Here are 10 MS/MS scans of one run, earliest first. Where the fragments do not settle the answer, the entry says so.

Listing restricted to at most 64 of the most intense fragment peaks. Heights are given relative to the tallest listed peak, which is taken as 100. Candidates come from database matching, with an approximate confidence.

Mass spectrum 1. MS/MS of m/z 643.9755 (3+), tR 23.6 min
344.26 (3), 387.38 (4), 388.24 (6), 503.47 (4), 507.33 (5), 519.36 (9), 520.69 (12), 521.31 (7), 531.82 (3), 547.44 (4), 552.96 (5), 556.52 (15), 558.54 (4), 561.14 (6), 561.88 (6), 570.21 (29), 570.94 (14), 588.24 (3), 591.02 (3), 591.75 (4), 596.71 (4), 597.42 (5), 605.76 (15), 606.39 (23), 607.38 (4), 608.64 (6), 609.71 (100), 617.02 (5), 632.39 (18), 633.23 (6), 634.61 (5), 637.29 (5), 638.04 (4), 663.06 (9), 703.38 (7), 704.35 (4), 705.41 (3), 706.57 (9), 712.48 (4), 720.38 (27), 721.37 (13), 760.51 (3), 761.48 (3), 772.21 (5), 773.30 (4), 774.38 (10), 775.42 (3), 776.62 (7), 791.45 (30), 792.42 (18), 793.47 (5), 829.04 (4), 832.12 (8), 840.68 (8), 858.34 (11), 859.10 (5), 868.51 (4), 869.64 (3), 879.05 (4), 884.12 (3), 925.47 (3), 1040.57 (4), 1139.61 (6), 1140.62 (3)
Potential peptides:
- YSQKPTYGN[Deamidated]VANSMNVR (0.98)
Source protein: Proline betaine:corrinoid methyltransferase (mtpB, P0DX09)
Neutral mass: 1928.905 Da
Interpreted peaks: y7 791.45 | b10++ 570.21 | y6 720.38 | y5 606.39 | y7 isotope 792.42 | b11++ 605.76 | y6 isotope 721.37 | b9++ 520.69 | y7-NH3 774.38 | b12++ 663.06 | y4 519.36 | b13++ 706.57 | y15++ 840.68 | y14++ 776.62 | b10 1139.61 | y3 388.24 | b4 507.33 | y13++ 712.48 | b9 1040.57 | b15++ 829.04 | y9++ 503.47 | y5 isotope 607.38 | b7 868.51 | y7-NH3 isotope 775.42 | b8 925.47 | y16++ 884.12 | b10 isotope 1140.62 | y10++ 531.82

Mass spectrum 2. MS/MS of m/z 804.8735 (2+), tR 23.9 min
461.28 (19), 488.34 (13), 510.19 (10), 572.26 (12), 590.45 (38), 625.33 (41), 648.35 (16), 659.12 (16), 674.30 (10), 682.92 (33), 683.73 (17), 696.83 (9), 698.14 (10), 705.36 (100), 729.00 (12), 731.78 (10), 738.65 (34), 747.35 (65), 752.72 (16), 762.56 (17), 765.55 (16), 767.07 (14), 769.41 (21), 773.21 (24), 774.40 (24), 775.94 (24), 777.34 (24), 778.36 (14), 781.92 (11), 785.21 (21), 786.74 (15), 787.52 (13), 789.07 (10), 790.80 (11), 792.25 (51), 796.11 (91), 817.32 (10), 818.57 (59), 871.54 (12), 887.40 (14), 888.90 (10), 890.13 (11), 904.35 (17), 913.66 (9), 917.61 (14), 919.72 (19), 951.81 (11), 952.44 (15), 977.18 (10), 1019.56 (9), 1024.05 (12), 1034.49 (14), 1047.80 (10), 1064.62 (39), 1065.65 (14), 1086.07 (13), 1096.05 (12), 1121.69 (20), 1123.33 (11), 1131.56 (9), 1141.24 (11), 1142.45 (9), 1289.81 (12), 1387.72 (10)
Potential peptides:
- DENGEFVLN[Deamidated]EEGKK (0.99)
Source protein: Bifunctional protein FolD (folD, A0AAC9QSF5)
Neutral mass: 1607.732 Da
Interpreted peaks: y6 705.36 | precursor-H2O++ 796.11 | y13++ 747.35 | y7 818.57 | y9 1064.62 | y5 590.45 | y12++ 682.92 | y4 461.28 | b8 904.35 | y9 isotope 1065.65 | b8-NH3 887.40 | y8 917.61 | y5-H2O 572.26 | b6-H2O 674.30 | b9 1019.56 | b10-NH3 1131.56

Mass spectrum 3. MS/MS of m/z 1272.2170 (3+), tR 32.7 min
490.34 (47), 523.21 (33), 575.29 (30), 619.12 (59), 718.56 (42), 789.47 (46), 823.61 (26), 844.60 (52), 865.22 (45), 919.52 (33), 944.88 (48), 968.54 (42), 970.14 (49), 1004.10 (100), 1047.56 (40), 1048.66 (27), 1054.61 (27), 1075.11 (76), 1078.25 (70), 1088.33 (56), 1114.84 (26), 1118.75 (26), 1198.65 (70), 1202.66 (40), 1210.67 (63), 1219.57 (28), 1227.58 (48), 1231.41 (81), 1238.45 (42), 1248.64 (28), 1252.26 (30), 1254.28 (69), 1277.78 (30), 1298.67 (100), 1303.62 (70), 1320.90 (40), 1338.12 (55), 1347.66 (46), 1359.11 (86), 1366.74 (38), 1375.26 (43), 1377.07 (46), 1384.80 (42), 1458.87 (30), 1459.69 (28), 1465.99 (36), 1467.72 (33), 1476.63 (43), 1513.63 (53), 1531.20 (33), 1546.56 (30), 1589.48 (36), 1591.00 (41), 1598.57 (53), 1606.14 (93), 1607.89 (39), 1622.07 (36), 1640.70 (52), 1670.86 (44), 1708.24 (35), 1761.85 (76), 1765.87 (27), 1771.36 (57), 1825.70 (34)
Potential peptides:
- M[Oxidation]EQNVDETVKEEATEEQ[Deamidated]TTEEQTAEEAVEDVEK (0.30)
- M[Oxidation]EQN[Deamidated]VDETVKEEATEEQTTEEQTAEEAVEDVEK (0.30)
- M[Oxidation]EQ[Deamidated]NVDETVKEEATEEQTTEEQTAEEAVEDVEK (0.10)
Neutral mass: 3813.629 Da
Interpreted peaks, assuming the first: b22++ 1298.67 | y5 619.12 | b26++ 1513.63 | y4 490.34 | y7 789.47 | y24++ 1377.07 | y12 1347.66 | y13 1476.63 | y6 718.56 | b24++ 1384.80 | y9 1047.56 | y13-H2O 1458.87 | y11 1219.57 | y13-H2O isotope 1459.69 | y22++ 1248.64 | y9 isotope 1048.66 | y10 1118.75

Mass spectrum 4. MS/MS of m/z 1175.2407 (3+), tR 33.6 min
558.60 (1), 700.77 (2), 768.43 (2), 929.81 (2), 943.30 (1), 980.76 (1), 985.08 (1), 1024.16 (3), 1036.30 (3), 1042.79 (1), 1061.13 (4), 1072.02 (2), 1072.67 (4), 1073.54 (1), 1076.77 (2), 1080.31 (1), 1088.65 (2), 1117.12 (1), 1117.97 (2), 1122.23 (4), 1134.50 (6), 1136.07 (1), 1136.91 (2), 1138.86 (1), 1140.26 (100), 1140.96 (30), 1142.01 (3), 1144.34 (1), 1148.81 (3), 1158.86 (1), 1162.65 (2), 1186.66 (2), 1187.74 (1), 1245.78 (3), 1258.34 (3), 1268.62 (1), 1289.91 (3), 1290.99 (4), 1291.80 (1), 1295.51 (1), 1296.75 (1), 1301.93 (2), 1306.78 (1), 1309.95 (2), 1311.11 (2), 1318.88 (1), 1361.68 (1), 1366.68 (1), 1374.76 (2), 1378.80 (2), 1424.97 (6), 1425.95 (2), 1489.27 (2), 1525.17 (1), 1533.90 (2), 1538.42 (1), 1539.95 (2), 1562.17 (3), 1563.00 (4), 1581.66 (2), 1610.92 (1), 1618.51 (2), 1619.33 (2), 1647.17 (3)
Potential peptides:
- NGDIFQTQQFTVVGQYGTHVDAPIHFYPEGR as its M+2 isotope (0.75)
- NGDIFQTQQFTVVGQ[Deamidated]YGTHVDAPIHFYPEGR as its M+1 isotope (0.10)
Neutral mass: 3522.700 Da (M+2 peak)
Interpreted peaks, assuming the first: y22++ 1245.78 | y6 768.43 | y23++ 1309.95 | y12++ 700.77

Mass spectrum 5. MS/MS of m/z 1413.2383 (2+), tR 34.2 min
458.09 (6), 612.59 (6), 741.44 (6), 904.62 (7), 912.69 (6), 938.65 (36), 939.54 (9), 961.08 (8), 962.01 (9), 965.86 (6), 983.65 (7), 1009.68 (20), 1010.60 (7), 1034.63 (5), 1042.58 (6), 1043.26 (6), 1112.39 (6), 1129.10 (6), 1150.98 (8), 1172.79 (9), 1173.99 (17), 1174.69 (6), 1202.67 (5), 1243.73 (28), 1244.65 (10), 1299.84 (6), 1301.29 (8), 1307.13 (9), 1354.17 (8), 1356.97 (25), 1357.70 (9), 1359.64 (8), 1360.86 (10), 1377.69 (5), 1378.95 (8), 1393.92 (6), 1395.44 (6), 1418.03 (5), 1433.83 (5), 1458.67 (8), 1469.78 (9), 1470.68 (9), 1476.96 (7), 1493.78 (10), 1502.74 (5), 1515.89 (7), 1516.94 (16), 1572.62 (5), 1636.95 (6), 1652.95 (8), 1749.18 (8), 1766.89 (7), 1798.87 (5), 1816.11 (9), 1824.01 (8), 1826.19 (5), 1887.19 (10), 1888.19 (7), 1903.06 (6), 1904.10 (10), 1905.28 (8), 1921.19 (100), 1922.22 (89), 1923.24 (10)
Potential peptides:
- VLQEAEAYPGPSLIIAYAPC[Carbamidomethyl]INHGIK as its M+1 isotope (0.90)
Source protein: Pyruvate:ferredoxin oxidoreductase (nifJ, A0AAC9W427)
Neutral mass: 2824.462 Da (M+1 peak)
Interpreted peaks: y18 1921.19 | y18 isotope 1922.22 | y8 938.65 | y11 1243.73 | y12 1356.97 | y9 1009.68 | y11 isotope 1244.65 | b18 1887.19 | y18-NH3 1904.10 | y10 1172.79 | y8 isotope 939.54 | y24++ 1307.13 | b17 1816.11 | y13 isotope 1470.68 | y13 1469.78 | y18-NH3 isotope 1905.28 | y18++ 961.08 | y17 1824.01 | y16-H2O 1749.18 | b18 isotope 1888.19 | b9-H2O 983.65 | y9 isotope 1010.60 | b8 904.62 | b7 741.44 | y17++ 912.69

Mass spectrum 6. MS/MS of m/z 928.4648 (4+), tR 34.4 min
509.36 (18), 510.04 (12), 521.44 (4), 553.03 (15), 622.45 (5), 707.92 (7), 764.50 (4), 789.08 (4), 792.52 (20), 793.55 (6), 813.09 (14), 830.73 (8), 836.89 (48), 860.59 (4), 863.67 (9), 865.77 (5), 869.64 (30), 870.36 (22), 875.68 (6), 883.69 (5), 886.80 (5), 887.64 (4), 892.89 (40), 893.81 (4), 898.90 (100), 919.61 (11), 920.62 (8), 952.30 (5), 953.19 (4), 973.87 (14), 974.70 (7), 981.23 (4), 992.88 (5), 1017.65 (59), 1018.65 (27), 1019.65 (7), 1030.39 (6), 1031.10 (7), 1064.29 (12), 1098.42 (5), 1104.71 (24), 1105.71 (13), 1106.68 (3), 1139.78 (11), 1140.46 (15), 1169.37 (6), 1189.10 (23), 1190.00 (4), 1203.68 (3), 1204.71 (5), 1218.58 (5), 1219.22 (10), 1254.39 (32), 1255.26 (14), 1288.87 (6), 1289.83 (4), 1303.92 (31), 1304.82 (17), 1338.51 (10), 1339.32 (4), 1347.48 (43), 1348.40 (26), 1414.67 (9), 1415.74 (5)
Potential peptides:
- EMLGVSEEEAEDKEPAKPYGFVAVSPGAGLTNLFK as its M+1 isotope (0.99)
Neutral mass: 3709.830 Da (M+1 peak)
Interpreted peaks: b25+++ 898.90 | y10 1017.65 | b25++ 1347.48 | b23++ 1254.39 | b24++ 1303.92 | b24+++ 869.64 | y10 isotope 1018.65 | y11 1104.71 | y7 792.52 | y10++ 509.36 | y11++ 553.03 | b22+++ 813.09 | b28+++ 973.87 | y11 isotope 1105.71 | b31+++ 1064.29 | y18++ 919.61 | b33+++ 1139.78 | y8 863.67 | b21++ 1169.37 | y7 isotope 793.55 | b22++ 1218.58 | y5 622.45 | b11 1204.71 | b14++ 789.08 | y4 521.44 | y12 1203.68

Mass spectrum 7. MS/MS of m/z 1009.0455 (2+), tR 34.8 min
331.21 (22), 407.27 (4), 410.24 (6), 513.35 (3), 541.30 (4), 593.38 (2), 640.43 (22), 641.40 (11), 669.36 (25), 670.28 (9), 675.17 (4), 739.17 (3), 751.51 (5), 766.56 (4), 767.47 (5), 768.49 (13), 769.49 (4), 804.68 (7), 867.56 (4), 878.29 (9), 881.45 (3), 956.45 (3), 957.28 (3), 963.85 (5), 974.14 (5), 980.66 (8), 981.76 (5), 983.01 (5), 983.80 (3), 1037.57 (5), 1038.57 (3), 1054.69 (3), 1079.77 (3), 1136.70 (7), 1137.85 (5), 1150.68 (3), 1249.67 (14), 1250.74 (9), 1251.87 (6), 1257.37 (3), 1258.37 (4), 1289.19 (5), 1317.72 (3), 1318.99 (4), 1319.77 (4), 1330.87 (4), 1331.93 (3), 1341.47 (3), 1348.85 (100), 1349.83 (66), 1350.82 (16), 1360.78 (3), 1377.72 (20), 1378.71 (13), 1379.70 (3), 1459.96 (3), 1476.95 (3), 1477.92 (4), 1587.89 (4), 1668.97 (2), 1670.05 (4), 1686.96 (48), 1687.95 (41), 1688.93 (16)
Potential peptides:
- YVFMQPN[Deamidated]GVLVQPLVPSK (0.95)
Source protein: XRE family transcriptional regulator (B2M23_19735, A0AAC9W501)
Neutral mass: 2016.076 Da
Interpreted peaks: y13 1348.85 | y13 isotope 1349.83 | b15 1686.96 | b15 isotope 1687.95 | b5 669.36 | y3 331.21 | y6 640.43 | b12 1377.72 | b11 1249.67 | y7 768.49 | b12 isotope 1378.71 | y6 isotope 641.40 | b5 isotope 670.28 | y16++ 878.29 | b11 isotope 1250.74 | y9 980.66 | y15++ 804.68 | y11 1136.70 | b3 410.24 | b9 1037.57 | y7-NH3 751.51 | y9 isotope 981.76 | y11 isotope 1137.85 | b4 541.30 | y13++ 675.17 | y13-H2O 1330.87 | y8 867.56 | y7 isotope 769.49 | b15-NH3 1670.05 | b14 1587.89 | y10 1079.77 | y13-H2O isotope 1331.93 | b9 isotope 1038.57 | b12-NH3 1360.78 | b7 881.45 | b10 1150.68 | y14++ 739.17 | y14 1476.95 | a4 513.35 | b15-H2O 1668.97

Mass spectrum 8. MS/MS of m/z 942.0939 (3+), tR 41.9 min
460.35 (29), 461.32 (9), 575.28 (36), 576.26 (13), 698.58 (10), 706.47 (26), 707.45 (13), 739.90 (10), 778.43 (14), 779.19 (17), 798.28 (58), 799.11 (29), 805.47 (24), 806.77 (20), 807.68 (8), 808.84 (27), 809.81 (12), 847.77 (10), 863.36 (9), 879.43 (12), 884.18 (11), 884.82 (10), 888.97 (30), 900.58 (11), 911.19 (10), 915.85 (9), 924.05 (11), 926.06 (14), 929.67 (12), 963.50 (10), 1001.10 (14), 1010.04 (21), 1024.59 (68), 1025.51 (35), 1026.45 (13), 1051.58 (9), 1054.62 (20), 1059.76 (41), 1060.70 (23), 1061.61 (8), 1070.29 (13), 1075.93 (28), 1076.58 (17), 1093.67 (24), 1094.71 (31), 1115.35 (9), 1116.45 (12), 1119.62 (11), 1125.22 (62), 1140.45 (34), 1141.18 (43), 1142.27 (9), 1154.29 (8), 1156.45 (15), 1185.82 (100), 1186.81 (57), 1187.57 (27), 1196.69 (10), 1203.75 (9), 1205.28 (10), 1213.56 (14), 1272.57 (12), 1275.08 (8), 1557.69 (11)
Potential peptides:
- LMNQNFMTLSMFVGMDSAVMDPTSR as its M+1 isotope (0.90)
Source protein: Methylcorrinoid:tetrahydrofolate methyltransferase (mtqA, P0DX08)
Neutral mass: 2823.260 Da (M+1 peak)
Interpreted peaks: b20++ 1125.22 | b19++ 1059.76 | y5 575.28 | y4 460.35 | y6 706.47 | y7 805.47 | b9 1093.67 | b18++ 1010.04 | b9-NH3 1076.58 | b18-H2O++ 1001.10 | y6 isotope 707.45 | y5 isotope 576.26 | b7 879.43 | b13 1557.69 | y9 963.50 | y4 isotope 461.32

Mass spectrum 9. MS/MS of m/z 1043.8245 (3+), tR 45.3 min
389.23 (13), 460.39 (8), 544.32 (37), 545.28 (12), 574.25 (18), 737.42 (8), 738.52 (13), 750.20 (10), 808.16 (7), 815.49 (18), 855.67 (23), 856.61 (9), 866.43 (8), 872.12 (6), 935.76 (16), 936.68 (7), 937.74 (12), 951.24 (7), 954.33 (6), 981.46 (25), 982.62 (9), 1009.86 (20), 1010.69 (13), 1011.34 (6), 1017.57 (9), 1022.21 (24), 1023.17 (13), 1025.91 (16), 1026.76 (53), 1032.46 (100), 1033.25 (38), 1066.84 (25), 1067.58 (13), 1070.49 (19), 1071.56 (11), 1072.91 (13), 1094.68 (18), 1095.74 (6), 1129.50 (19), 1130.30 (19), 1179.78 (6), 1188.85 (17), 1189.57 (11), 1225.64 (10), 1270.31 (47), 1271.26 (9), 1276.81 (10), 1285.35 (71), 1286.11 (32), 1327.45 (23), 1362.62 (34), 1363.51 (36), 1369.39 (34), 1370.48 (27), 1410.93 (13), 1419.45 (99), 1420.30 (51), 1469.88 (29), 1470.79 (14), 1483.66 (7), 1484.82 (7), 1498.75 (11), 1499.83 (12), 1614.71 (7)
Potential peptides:
- FDIPAPDVNTNGQIM[Oxidation]SWMIDEYNAITR as its M+2 isotope (0.95)
Neutral mass: 3128.452 Da (M+2 peak)
Interpreted peaks: b5 544.32 | y8 981.46 | b10 1070.49 | b15++ 815.49 | y5 574.25 | y9 1094.68 | y3 389.23 | b5 isotope 545.28 | y12 isotope 1499.83 | y12 1498.75 | b10 isotope 1071.56 | y10 1225.64 | y8 isotope 982.62 | b18++ 1017.57 | y4 460.39 | y6 737.42 | y7 866.43 | y9 isotope 1095.74

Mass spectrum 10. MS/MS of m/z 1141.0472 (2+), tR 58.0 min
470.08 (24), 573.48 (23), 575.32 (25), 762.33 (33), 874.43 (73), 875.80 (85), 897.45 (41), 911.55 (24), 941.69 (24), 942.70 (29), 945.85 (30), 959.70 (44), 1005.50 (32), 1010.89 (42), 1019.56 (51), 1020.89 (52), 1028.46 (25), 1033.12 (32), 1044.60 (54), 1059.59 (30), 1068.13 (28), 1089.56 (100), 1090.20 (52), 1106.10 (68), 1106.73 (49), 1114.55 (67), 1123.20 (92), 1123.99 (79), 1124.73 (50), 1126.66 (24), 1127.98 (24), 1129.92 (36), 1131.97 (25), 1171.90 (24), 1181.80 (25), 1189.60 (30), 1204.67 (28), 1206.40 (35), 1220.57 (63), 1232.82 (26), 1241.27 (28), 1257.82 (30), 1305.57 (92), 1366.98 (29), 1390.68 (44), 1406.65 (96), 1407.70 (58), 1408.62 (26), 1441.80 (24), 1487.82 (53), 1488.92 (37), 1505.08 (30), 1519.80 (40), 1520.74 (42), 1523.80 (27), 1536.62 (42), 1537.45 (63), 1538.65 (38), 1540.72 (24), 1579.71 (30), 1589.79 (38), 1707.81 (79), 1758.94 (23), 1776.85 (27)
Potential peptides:
- MITDMGLLTTC[Carbamidomethyl]GLSNVSN[Deamidated]GAPK (0.80)
- MITDMGLLTTC[Carbamidomethyl]GLSN[Deamidated]VSNGAPK (0.05)
Source protein: Carbon monoxide dehydrogenase (acsE, A0A0U3EME7)
Neutral mass: 2280.080 Da
Interpreted peaks, assuming the first: y14 1406.65 | y13 1305.57 | b16 1707.81 | y9 874.43 | y11 1044.60 | y15 isotope 1520.74 | y15 1519.80 | b7 762.33 | b10-H2O 1059.59 | y12 1204.67 | b17-H2O 1776.85 | precursor-H2O++ 1131.97

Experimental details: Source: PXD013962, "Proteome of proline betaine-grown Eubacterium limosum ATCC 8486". The sample derives from Eubacterium limosum. Experimental condition: strain: ATCC 8486; material: cells; medium: defined medium with 50 mM proline betaine; treatment: growth substrate proline betaine. The protein sample was treated with trypsin for digestion. Instrument for these spectra: Orbitrap Fusion. Fragment tolerance: 0.5 m/z.